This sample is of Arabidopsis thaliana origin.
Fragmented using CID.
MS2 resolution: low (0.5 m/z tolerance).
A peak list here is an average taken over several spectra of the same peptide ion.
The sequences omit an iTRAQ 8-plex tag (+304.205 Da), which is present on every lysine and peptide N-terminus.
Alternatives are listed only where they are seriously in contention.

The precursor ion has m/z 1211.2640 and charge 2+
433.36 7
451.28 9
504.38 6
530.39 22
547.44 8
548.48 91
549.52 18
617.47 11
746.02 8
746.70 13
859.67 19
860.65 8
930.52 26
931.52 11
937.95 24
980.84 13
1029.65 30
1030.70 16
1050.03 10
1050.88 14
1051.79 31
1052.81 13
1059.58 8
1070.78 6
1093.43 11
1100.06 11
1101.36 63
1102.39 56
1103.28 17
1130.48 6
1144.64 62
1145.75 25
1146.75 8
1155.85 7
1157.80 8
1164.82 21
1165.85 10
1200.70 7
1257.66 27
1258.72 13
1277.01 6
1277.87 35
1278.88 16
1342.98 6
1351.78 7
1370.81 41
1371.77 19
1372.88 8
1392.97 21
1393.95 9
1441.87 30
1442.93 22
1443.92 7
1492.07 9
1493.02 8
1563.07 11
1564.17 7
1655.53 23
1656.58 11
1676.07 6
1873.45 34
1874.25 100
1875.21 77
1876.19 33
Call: QAIELAVDILAKPK
Match confidence: 99%
Mods: only the fixed ones | Theoretical neutral mass: 2420.5135 Da | Bond coverage: 12 of 13 | Source protein: Cystine lyase CORI3 (CORI3, Q9SUR6) | Protein positions: 111-124 | Protein's organism: Arabidopsis thaliana | Order taken from the database: Q1-A2
Labelled peaks: 451.28 y1, 504.38 b2, 530.39 y2-H2O, 548.48 y2, 549.52 y2 M+1, 617.47 b3, 746.70 y8(2+), 859.67 b5, 860.65 b5 M+1, 930.52 b6, 931.52 b6 M+1, 980.84 y3, 1029.65 b7, 1030.70 b7 M+1, 1051.79 y4, 1052.81 y4 M+1, 1144.64 b8, 1145.75 b8 M+1, 1164.82 y5, 1165.85 y5 M+1, 1257.66 b9, 1258.72 b9 M+1, 1277.87 y6, 1278.88 y6 M+1, 1342.98 a10, 1370.81 b10, 1371.77 b10 M+1, 1392.97 y7, 1393.95 y7 M+1, 1441.87 b11, 1442.93 b11 M+1, 1492.07 y8, 1493.02 y8 M+1, 1563.07 y9, 1564.17 y9 M+1, 1676.07 y10, 1874.25 b12, 1875.21 b12 M+1